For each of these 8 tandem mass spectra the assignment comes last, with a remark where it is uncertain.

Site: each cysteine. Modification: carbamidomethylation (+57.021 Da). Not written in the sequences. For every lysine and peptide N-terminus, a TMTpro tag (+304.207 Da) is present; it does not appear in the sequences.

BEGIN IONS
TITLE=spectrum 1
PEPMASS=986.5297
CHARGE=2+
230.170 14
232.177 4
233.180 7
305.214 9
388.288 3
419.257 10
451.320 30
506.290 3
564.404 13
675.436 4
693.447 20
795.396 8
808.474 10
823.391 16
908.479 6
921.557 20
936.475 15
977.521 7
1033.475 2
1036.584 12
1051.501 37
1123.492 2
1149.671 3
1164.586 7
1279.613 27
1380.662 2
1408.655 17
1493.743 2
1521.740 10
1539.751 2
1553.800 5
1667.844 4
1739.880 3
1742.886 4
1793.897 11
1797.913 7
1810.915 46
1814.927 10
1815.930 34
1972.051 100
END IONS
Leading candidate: MENGSLDLEDLK
Confidence: 0.40
Could also be: MENGSLDLELDK - 0.35; other - 0.25
These differ by one swap of neighbours.
Fragment matches, taking the likeliest candidate:
m/z 451.320: y(1) +K
m/z 564.404: y(2) +L
m/z 808.474: y(4) +ED
m/z 921.557: y(5) +L
m/z 1036.584: y(6) +D
m/z 1149.671: y(7) +L
m/z 823.391: b(5)
m/z 936.475: b(6) +L
m/z 1051.501: b(7) +D
m/z 1164.586: b(8) +L
m/z 1408.655: b(10) +ED
m/z 1521.740: b(11) +L
m/z 795.396: a(5)
m/z 908.479: a(6)
m/z 1380.662: a(10)
m/z 1493.743: a(11)
m/z 977.521: precursor-H2O²⁺
m/z 1972.051: precursor
m/z 305.214: whole tag

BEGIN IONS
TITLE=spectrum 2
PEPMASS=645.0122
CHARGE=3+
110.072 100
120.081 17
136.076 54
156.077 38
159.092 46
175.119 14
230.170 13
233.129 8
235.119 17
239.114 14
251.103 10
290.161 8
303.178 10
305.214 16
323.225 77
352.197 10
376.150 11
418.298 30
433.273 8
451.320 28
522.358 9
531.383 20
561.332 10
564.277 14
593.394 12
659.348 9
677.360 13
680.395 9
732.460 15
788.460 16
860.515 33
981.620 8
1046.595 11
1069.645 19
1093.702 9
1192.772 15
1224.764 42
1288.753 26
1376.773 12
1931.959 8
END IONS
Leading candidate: unknown

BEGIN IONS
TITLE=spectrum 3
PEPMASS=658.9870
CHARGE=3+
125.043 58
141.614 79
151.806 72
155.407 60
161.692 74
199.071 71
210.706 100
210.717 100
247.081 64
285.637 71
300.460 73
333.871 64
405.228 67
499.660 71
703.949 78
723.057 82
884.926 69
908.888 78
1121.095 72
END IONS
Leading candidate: SRSSSYNSCRSHSR
Confidence: 0.60
Could also be: other - 0.40
Fragment matches:
m/z 405.228: b(5)²⁺

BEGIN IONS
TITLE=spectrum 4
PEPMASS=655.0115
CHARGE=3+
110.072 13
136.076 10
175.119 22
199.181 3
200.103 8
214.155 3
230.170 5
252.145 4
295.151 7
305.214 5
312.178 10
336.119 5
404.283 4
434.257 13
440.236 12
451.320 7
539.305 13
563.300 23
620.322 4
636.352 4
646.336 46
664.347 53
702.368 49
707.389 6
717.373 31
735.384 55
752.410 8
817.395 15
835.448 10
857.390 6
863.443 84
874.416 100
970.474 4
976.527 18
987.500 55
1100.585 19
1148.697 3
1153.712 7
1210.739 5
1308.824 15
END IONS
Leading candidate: unknown

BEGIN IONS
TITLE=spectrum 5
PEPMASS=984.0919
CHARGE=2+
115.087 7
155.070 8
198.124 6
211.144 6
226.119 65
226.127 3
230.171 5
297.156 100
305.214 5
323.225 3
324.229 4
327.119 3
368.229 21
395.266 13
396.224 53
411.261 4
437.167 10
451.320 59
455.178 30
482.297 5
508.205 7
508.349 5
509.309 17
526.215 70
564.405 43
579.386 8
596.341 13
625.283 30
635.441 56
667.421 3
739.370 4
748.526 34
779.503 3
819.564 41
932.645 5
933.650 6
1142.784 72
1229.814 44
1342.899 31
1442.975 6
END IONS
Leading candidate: no peptide assigned

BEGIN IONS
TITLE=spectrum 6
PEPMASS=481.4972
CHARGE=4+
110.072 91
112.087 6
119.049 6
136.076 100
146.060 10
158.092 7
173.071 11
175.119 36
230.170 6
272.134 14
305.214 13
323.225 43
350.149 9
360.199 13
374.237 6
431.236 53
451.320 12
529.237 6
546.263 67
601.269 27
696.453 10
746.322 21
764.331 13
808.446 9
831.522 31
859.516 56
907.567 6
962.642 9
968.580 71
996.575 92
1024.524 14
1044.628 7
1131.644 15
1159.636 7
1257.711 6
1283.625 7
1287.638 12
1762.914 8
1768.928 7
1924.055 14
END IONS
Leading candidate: unidentified

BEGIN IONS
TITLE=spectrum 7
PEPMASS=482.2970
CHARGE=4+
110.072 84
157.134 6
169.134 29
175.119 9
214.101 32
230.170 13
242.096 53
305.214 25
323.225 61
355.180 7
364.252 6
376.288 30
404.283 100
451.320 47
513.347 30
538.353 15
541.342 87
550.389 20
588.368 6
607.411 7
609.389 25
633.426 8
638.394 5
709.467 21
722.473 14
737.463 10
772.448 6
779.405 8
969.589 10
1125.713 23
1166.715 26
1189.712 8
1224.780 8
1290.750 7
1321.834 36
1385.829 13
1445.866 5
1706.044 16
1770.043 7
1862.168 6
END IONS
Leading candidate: not identified

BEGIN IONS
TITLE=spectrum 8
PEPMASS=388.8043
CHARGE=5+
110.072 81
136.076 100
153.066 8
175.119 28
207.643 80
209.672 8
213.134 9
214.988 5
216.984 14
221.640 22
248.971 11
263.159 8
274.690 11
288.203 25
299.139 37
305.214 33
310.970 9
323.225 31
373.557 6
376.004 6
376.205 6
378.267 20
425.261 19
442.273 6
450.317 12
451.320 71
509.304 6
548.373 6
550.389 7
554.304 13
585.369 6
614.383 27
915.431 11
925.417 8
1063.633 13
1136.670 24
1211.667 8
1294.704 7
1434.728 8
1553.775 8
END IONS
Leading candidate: no reliable match

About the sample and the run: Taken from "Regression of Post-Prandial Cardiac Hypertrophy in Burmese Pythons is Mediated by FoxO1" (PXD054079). The analysed material came from Python bivittatus. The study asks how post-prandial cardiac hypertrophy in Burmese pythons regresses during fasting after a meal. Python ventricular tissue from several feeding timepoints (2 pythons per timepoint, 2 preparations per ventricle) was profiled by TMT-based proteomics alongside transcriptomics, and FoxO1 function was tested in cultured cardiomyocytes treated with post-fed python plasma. Protease used: trypsin. The instrument used was Q Exactive HF-X. Multiply charged fragments may be listed at their singly charged m/z, since the data were charge-deconvoluted.